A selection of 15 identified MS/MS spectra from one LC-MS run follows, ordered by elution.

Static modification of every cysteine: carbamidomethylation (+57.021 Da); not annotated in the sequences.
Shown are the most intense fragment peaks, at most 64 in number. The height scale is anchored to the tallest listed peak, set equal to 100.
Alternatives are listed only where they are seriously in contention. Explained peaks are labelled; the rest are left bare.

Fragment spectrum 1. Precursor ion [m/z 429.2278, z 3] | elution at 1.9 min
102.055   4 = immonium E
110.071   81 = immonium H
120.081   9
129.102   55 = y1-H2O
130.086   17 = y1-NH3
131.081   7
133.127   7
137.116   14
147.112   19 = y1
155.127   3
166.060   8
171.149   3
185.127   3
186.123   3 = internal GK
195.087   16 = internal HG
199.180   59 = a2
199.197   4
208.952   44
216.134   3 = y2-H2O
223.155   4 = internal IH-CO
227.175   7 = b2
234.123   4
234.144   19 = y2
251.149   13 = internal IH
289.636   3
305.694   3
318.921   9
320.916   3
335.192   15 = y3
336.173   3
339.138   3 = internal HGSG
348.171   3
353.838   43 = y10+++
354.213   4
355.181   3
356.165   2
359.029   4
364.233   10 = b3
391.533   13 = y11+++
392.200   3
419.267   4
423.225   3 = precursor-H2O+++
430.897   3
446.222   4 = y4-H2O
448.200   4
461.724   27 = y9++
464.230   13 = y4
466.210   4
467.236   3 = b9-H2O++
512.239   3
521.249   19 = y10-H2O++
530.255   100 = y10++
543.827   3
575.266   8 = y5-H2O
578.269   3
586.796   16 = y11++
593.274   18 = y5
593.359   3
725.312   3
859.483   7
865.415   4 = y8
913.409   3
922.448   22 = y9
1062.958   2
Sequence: LIHGSGKEETSK
Confidence: near certain
Theoretical neutral mass: 1284.6674 Da
Bond coverage: 9 of 11
Neutral mass: 1284.662 Da

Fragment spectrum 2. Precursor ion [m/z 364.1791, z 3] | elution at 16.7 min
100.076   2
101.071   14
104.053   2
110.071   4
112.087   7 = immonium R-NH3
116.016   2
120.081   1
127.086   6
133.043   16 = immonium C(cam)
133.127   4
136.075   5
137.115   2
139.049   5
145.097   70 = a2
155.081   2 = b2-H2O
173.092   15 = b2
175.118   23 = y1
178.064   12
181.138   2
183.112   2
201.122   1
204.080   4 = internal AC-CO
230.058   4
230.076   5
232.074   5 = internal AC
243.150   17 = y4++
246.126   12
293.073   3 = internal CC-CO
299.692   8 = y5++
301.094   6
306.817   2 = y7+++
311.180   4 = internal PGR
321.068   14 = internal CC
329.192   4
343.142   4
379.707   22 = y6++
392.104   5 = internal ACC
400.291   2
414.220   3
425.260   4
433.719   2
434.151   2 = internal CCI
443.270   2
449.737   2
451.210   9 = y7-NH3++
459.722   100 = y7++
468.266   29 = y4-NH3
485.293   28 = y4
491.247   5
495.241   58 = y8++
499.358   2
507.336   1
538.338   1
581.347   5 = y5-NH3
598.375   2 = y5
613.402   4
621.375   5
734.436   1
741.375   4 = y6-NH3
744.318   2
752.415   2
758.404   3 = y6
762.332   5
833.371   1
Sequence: TACCIPGRR
Confidence: near certain
Theoretical neutral mass: 1089.5172 Da
Bond coverage: 6 of 8
Neutral mass: 1089.515 Da

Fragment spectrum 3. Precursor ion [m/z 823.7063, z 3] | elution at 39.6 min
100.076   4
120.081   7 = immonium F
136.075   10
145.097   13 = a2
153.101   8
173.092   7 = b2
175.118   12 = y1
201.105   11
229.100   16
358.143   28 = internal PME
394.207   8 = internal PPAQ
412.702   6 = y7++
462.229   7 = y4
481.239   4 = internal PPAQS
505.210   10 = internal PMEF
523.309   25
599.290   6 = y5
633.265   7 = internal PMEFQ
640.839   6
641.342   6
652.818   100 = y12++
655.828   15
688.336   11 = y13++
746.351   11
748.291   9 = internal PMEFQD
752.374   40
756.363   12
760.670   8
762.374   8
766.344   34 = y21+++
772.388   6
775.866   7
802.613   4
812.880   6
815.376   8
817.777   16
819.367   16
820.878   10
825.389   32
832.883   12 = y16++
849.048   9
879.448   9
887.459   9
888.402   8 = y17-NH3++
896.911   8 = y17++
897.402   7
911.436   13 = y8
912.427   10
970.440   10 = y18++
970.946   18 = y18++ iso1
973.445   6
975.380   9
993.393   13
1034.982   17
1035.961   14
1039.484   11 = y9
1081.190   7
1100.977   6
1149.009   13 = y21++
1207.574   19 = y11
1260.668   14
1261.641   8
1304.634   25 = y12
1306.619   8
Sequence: ATPMEFQDSSAPPAQSPQHATDR
Confidence: near certain
Theoretical neutral mass: 2468.1027 Da
Bond coverage: 13 of 22
Neutral mass: 2468.097 Da

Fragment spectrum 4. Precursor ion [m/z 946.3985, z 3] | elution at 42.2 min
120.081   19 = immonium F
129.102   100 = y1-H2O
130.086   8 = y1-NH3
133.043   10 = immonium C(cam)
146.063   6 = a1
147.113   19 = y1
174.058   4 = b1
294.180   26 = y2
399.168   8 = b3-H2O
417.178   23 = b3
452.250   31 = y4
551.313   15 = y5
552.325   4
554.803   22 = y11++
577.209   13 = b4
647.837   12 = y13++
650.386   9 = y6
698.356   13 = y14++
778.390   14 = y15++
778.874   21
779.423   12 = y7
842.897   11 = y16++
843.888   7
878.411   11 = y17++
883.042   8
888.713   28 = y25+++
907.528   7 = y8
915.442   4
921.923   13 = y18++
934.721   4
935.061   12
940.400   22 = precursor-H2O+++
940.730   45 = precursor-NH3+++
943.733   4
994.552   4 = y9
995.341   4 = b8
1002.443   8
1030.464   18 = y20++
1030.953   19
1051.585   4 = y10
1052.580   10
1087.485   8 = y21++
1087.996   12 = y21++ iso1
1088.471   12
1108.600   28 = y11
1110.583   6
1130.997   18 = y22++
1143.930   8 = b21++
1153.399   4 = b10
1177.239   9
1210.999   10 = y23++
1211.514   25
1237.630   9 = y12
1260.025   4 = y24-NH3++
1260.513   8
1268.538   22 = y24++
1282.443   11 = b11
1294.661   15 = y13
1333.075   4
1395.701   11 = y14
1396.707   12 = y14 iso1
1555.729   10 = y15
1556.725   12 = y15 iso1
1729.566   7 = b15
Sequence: [+42.0106]-MKDCSNGCSAECTGEGGSKEVVGTFK
Confidence: near certain
Theoretical neutral mass: 2836.1772 Da
Bond coverage: 23 of 25
Neutral mass: 2836.174 Da

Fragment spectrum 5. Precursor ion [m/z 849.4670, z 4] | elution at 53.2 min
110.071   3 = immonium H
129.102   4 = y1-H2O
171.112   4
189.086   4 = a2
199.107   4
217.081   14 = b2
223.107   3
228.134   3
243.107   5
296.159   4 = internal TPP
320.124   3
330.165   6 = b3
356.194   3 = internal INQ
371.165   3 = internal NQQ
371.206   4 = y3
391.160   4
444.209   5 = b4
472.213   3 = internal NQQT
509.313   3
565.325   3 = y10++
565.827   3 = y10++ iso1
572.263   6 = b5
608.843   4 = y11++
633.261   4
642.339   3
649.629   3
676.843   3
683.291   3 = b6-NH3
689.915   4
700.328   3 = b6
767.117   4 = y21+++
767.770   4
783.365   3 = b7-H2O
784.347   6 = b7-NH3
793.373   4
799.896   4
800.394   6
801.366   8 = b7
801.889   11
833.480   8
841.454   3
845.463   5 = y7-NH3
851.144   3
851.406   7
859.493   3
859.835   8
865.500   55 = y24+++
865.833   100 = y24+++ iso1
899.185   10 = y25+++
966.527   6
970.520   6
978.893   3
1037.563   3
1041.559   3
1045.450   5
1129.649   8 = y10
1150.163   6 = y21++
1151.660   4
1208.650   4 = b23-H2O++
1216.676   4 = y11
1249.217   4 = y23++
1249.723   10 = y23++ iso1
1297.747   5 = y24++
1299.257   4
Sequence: SEINQQTPPTPTPRPPLPVKSPAVLHLQHSK
Confidence: very likely
Theoretical neutral mass: 3393.8521 Da
Bond coverage: 11 of 30
Neutral mass: 3393.839 Da

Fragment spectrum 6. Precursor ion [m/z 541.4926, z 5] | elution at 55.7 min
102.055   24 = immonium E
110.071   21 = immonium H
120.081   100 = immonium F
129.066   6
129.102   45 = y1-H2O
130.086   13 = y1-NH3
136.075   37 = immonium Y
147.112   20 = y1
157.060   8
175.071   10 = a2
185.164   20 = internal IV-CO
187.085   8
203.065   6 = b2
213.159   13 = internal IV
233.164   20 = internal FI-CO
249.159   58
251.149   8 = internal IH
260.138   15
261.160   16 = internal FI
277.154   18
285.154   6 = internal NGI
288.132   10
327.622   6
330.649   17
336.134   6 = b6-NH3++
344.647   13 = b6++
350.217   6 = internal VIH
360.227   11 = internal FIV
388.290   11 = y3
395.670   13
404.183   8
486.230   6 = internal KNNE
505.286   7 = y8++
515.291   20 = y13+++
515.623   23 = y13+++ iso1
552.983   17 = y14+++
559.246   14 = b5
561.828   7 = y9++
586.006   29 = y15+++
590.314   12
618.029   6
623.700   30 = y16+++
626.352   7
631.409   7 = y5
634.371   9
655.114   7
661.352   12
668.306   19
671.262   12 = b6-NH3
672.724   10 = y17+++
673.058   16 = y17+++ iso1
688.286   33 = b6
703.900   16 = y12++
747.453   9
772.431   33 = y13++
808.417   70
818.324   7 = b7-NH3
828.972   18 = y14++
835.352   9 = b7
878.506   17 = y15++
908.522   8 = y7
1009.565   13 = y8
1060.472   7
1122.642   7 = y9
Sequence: SDKNNEFIVIHNGIITNYKDLKK
Confidence: near certain
Theoretical neutral mass: 2702.4392 Da
Bond coverage: 14 of 22
Neutral mass: 2702.427 Da

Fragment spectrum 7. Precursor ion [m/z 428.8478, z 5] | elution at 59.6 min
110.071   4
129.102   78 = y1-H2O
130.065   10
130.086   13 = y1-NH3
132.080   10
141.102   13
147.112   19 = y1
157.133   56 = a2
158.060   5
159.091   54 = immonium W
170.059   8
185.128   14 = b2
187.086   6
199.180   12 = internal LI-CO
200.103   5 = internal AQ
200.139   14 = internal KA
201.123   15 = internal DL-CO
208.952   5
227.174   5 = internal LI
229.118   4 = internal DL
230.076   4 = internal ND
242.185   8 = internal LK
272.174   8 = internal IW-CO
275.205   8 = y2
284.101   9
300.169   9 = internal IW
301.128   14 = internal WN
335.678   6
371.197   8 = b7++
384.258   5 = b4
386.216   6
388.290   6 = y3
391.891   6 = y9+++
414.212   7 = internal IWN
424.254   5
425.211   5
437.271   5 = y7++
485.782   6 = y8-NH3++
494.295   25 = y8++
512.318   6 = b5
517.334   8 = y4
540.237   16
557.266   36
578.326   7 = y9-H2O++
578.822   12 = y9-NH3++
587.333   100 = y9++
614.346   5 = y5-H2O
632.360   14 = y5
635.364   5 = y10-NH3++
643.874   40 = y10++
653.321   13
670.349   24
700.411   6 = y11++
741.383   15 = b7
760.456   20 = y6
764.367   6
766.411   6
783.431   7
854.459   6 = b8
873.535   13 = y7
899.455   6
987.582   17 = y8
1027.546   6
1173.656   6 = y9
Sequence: ALKAQNDLIWNIKDELKK
Confidence: near certain
Theoretical neutral mass: 2139.2052 Da
Bond coverage: 14 of 17
Neutral mass: 2139.203 Da

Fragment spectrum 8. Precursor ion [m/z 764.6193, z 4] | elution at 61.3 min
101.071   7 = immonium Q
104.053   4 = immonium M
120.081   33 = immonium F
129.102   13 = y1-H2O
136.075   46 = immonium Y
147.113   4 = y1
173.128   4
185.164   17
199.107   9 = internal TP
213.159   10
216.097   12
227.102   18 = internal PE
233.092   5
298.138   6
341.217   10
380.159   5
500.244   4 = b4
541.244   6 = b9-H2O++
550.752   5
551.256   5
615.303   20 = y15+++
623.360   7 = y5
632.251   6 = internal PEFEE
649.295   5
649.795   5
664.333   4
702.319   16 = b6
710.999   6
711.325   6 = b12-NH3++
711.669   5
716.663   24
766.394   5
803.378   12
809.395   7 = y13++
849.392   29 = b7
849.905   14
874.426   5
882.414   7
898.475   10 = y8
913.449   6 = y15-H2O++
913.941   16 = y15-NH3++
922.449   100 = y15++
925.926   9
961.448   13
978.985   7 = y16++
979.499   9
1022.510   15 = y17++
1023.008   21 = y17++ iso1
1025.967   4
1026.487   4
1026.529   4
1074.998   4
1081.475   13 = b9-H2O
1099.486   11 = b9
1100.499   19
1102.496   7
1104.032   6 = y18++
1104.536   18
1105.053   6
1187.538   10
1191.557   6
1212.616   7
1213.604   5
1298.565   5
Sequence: NKQEMAFYSLPEFEEWKSSTPNHKK
Confidence: very likely
Theoretical neutral mass: 3054.4546 Da
Bond coverage: 10 of 24
Neutral mass: 3054.448 Da

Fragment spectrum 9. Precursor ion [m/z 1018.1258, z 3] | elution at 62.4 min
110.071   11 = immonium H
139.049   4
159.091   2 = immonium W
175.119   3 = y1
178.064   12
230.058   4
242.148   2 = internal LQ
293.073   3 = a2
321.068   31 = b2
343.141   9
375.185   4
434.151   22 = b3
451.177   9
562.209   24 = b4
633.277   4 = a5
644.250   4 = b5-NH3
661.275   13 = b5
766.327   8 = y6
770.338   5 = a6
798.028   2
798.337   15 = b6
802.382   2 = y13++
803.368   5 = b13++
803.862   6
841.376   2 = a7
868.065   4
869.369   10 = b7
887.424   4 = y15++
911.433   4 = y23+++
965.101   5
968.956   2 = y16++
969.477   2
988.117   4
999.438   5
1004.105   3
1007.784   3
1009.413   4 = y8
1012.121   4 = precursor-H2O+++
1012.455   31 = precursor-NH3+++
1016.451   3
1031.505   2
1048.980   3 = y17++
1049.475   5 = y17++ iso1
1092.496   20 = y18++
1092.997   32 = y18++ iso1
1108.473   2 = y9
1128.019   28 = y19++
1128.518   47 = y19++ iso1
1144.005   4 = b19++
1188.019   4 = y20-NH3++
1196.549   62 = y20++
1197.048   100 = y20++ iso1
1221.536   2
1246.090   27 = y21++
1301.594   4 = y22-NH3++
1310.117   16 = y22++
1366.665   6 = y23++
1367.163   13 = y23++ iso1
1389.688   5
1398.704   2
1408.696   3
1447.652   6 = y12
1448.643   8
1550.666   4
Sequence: CCLQVHASCYGIRPELVNEGWTCSR
Confidence: near certain
Theoretical neutral mass: 3051.3572 Da
Bond coverage: 15 of 24
Neutral mass: 3051.356 Da

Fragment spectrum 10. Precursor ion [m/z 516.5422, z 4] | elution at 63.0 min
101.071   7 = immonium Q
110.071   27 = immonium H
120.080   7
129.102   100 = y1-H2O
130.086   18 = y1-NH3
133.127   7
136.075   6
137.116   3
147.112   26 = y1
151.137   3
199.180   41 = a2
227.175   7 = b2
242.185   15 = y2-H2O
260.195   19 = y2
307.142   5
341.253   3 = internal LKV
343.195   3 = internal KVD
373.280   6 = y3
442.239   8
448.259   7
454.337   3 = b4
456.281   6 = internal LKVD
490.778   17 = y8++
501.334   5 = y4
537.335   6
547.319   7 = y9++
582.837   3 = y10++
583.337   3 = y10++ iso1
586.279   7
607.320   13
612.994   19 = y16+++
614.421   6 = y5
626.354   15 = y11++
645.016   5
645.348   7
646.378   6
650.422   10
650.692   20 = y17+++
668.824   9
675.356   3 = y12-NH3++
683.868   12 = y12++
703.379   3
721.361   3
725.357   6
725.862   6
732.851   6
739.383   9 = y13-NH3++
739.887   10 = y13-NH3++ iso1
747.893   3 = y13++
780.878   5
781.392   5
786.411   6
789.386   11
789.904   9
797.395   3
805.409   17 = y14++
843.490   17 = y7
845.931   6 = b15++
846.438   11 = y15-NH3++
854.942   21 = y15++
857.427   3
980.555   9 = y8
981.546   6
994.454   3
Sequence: LLKVDQDSALHNDLQILK
Confidence: near certain
Theoretical neutral mass: 2062.1423 Da
Bond coverage: 16 of 17
Neutral mass: 2062.140 Da

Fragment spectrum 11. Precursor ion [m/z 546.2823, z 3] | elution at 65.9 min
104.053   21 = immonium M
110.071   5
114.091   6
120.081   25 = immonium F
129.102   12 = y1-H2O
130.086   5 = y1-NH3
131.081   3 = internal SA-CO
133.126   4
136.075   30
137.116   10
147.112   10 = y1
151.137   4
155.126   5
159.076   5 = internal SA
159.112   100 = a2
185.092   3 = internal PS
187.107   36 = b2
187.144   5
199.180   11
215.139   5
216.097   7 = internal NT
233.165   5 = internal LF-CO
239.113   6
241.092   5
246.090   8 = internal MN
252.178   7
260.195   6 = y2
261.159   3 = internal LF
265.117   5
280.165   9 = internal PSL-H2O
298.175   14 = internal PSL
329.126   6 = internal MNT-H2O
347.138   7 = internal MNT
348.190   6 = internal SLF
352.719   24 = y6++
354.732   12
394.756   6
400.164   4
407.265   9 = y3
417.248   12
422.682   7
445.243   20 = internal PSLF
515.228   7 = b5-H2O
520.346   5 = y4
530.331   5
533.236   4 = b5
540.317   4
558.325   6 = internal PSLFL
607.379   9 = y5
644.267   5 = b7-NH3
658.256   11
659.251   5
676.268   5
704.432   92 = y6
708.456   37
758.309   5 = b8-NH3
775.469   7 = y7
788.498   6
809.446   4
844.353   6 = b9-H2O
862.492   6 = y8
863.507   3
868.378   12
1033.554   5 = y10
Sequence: SVMNTAGNSAPSLFLK
Confidence: near certain
Theoretical neutral mass: 1635.8290 Da
Bond coverage: 11 of 15
Neutral mass: 1635.825 Da

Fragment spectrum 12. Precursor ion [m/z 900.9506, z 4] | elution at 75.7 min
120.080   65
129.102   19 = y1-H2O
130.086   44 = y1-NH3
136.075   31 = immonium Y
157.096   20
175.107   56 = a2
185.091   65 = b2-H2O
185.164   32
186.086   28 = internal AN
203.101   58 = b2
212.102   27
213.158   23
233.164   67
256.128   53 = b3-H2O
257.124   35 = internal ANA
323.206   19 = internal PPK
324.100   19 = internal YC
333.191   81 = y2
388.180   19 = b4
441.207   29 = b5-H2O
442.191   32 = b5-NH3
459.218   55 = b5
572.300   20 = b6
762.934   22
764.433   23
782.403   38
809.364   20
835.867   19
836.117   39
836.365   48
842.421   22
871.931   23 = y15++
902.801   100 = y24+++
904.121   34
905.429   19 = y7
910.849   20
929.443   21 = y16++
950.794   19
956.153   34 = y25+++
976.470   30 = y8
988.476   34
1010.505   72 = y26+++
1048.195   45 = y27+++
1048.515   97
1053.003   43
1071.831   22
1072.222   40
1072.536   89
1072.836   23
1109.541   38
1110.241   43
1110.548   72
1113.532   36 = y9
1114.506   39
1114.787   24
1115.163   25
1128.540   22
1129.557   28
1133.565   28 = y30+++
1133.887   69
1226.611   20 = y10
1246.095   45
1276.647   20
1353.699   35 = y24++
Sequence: TTANAIYCPPKLQATLDMQSGIIHAAEEKDWK
Confidence: very likely
Theoretical neutral mass: 3599.7752 Da
Bond coverage: 13 of 31
Neutral mass: 3599.773 Da

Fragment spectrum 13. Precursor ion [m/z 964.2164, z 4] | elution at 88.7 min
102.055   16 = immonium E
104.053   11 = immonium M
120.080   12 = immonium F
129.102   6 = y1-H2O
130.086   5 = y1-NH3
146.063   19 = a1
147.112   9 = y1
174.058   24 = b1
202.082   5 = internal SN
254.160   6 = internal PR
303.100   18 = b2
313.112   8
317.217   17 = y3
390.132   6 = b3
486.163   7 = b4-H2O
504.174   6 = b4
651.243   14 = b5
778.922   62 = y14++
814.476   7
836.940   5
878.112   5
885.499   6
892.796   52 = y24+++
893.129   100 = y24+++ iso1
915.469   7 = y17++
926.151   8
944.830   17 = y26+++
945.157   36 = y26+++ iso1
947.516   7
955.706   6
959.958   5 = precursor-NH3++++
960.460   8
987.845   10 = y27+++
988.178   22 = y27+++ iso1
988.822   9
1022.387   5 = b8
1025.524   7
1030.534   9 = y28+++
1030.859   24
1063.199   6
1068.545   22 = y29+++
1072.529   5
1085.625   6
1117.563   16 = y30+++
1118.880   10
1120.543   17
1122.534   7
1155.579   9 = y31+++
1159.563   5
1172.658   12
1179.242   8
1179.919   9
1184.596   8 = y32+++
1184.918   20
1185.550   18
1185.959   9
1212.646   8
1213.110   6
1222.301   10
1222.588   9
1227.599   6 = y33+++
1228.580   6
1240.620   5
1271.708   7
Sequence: [+42.0106]-MESNFNQEGVPRPSYVFSADPIARPSEINFDGIK
Confidence: very likely
Theoretical neutral mass: 3852.8417 Da
Bond coverage: 13 of 33
Neutral mass: 3852.836 Da

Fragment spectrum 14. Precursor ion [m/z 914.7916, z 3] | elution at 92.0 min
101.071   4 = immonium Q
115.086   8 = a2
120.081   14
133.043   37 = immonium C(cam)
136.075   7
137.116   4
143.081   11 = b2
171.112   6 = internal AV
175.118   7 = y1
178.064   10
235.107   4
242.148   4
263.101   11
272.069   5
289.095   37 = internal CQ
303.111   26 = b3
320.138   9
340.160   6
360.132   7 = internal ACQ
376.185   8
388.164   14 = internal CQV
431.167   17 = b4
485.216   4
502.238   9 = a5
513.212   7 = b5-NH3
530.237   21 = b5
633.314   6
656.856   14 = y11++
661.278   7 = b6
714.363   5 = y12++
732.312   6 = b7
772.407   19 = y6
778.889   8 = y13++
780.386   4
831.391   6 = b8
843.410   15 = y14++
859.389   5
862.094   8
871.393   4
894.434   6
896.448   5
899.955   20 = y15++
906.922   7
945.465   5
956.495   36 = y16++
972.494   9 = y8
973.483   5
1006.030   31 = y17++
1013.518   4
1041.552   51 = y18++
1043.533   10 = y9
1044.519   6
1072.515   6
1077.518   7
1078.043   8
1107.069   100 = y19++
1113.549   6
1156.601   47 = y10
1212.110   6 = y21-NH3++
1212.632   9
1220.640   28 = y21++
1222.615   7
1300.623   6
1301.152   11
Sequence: AACQVMAVLLEEDRLAAEPSWNLR
Confidence: near certain
Theoretical neutral mass: 2741.3629 Da
Bond coverage: 17 of 23
Neutral mass: 2741.353 Da

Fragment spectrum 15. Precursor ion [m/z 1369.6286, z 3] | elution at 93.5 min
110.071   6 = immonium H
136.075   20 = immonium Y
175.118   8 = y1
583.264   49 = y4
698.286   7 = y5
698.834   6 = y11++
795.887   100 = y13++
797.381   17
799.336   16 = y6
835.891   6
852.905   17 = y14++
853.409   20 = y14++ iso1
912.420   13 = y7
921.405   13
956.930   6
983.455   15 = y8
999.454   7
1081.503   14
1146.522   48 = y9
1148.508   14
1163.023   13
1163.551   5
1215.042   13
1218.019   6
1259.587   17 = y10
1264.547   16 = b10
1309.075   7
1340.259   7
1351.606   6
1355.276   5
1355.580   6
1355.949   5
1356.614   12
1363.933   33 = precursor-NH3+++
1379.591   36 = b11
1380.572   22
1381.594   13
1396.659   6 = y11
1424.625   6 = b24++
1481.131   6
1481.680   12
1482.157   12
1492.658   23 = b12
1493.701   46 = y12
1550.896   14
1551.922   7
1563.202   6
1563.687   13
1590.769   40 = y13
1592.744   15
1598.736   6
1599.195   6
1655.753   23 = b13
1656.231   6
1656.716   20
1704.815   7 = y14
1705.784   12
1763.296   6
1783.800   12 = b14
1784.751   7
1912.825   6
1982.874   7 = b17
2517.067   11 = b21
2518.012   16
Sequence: [-17.0265]-QMPYFTDREIDLYQGAAQYENPPHIYALTDNMYR
Confidence: near certain
Theoretical neutral mass: 4105.8615 Da
Bond coverage: 18 of 33
Neutral mass: 4105.864 Da

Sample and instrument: This one is from Homo sapiens. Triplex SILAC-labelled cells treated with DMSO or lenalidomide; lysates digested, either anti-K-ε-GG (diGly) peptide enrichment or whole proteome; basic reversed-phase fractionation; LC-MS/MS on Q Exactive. Sample details: extract: whole proteome; method: triplex SILAC (light/medium/heavy), basic reversed-phase fractionation, Q Exactive; silac mix: light lenalidomide 1 uM, medium lenalidomide 10 uM, heavy DMSO; fraction: 15. Digest: trypsin. Fragment ions were generated by HCD.